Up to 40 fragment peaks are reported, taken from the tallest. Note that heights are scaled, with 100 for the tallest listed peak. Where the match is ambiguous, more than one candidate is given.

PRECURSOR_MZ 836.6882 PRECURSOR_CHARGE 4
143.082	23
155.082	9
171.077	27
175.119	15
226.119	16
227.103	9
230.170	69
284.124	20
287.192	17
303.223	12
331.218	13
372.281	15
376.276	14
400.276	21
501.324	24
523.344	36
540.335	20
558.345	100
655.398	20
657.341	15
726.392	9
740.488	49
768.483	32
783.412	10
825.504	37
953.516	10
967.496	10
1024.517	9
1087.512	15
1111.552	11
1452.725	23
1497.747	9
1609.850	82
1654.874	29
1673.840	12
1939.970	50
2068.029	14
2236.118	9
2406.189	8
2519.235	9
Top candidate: (tmt)-GLTGPIGP(ox)P(ox)GPAGAP(ox)GDK(tmt)GESGPSGPAGPTGAR [0.60]; alternatively (tmt)-GLTGPIGPP(ox)GP(ox)AGAP(ox)GDK(tmt)GESGPSGPAGPTGAR [0.10]
Measured neutral mass: 3342.724 Da
Peak annotations under the best match:
143.082	23 (internal GP(ox)-CO)
155.082	9 (internal GP)
171.077	27 (internal GP(ox))
175.119	15 (y1)
226.119	16 (internal GPA)
227.103	9 (internal P(ox)P(ox))
230.170	69 (intact tag)
284.124	20 (internal GP(ox)P(ox))
287.192	17 (b1)
303.223	12 (n/a)
331.218	13 (n/a)
372.281	15 (a2)
376.276	14 (n/a)
400.276	21 (b2)
501.324	24 (b3)
523.344	36 (n/a)
540.335	20 (b4-H2O)
558.345	100 (b4)
655.398	20 (b5)
657.341	15 (n/a)
726.392	9 (y8)
740.488	49 (a6)
768.483	32 (b6)
783.412	10 (y9)
825.504	37 (b7)
953.516	10 (n/a)
967.496	10 (y11)
1024.517	9 (y12)
1087.512	15 (n/a)
1111.552	11 (y13)
1452.725	23 (n/a)
1497.747	9 (n/a)
1609.850	82 (n/a)
1654.874	29 (y16)
1673.840	12 (n/a)
1939.970	50 (y19)
2068.029	14 (y21)
2236.118	9 (y23)
2406.189	8 (y25)
2519.235	9 (y26)

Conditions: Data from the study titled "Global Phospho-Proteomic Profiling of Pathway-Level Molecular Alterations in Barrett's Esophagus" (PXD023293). The sample was sourced from Homo sapiens. Experimental condition: material: esophageal biopsy; multiplexed: Barrett's esophagus, paired adjacent normal and non-Barrett's control biopsies. Proteolysis was carried out with trypsin. Which instrument? Q Exactive HF-X. Fragments with a clear isotope pattern were recalculated as singly charged ions.